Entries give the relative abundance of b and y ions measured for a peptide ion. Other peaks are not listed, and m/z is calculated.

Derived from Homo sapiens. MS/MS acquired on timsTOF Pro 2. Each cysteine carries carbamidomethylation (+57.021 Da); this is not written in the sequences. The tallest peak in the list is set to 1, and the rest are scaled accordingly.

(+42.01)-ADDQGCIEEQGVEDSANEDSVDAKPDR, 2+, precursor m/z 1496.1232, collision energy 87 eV
pic 229.0819 / 0.86 b2
pic 344.1089 / 0.76 b3
pic 387.1987 / 0.60 y3
pic 472.1674 / 0.61 b4
pic 515.2936 / 0.45 y4
pic 529.1889 / 0.58 b5
pic 586.3307 / 0.60 y5
pic 689.2195 / 1.00 b6
pic 701.3577 / 0.72 y6
pic 800.4261 / 0.26 y7
pic 802.3036 / 0.56 b7
pic 887.4581 / 0.09 y8
pic 1245.5706 / 0.24 y11
pic 1403.6398 / 0.33 y13
pic 1518.6666 / 0.09 y14
pic 1803.7992 / 0.21 y17
pic 1931.8577 / 0.33 y18

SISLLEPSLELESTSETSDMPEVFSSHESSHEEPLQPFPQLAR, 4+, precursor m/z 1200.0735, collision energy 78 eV
pic 201.1234 / 0.83 b2
pic 246.1561 / 0.09 y2
pic 288.1554 / 1.00 b3
pic 359.2401 / 0.45 y3
pic 401.2395 / 0.52 b4
pic 514.3235 / 0.39 b5
pic 583.8376 / 0.64 y10++
pic 584.3515 / 0.44 y5
pic 643.3661 / 0.19 b6
pic 731.4199 / 0.54 y6
pic 740.4189 / 0.24 b7
pic 827.4509 / 0.49 b8
pic 828.4727 / 0.67 y7
pic 868.4418 / 0.65 y15++
pic 940.5350 / 0.65 b9
pic 956.5312 / 0.46 y8
pic 1001.4925 / 0.55 y17++
pic 1045.0085 / 0.46 y18++
pic 1069.5775 / 0.08 b10
pic 1069.6152 / 0.23 y9
pic 1162.0587 / 0.32 y20++
pic 1166.6681 / 0.52 y10
pic 1182.6616 / 0.28 b11
pic 1276.1143 / 0.44 y22++
pic 1295.7107 / 0.08 y11
pic 1324.6406 / 0.60 y23++
pic 1447.6743 / 0.36 y25++
pic 1541.7142 / 0.42 y27++
pic 1561.8121 / 0.33 y13
pic 1648.8442 / 0.44 y14
pic 1649.7515 / 0.22 y29++
pic 1735.8762 / 0.21 y15
pic 1816.3094 / 0.27 b33++
pic 1929.3760 / 0.57 y34++

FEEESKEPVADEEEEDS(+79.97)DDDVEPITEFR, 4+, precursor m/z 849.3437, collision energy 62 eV
pic 277.1183 / 0.47 b2
pic 322.1874 / 1.00 y2
pic 333.1845 / 0.21 y5++
pic 381.7109 / 0.04 y6++
pic 406.1609 / 0.22 b3
pic 440.1902 / 0.31 b7++
pic 446.2322 / 0.04 y7++
pic 451.2299 / 0.23 y3
pic 488.7166 / 0.33 b8++
pic 535.2035 / 0.10 b4
pic 552.2776 / 0.53 y4
pic 553.2798 / 0.20 y9++
pic 573.7693 / 0.28 b10++
pic 622.2355 / 0.25 b5
pic 631.2828 / 0.31 b11++
pic 665.3617 / 0.25 y5
pic 695.8041 / 0.22 b12++
pic 750.3304 / 0.27 b6
pic 751.8060 / 0.32 y12++
pic 760.3254 / 0.18 b13++
pic 762.4145 / 0.89 y6
pic 809.3195 / 0.13 y13++
pic 824.8467 / 0.08 b14++
pic 879.3730 / 0.15 b7
pic 891.4570 / 0.51 y7
pic 976.4258 / 0.18 b8
pic 990.5255 / 0.26 y8
pic 1075.4943 / 0.39 b9
pic 1105.5524 / 0.08 y9
pic 1145.4076 / 0.35 b19++
pic 1146.5314 / 0.23 b10
pic 1202.9210 / 0.24 b20++
pic 1261.5582 / 0.19 b11
pic 1390.6008 / 0.08 b12
pic 1519.6434 / 0.09 b13
pic 1648.6860 / 0.09 b14
pic 1777.7286 / 0.18 b15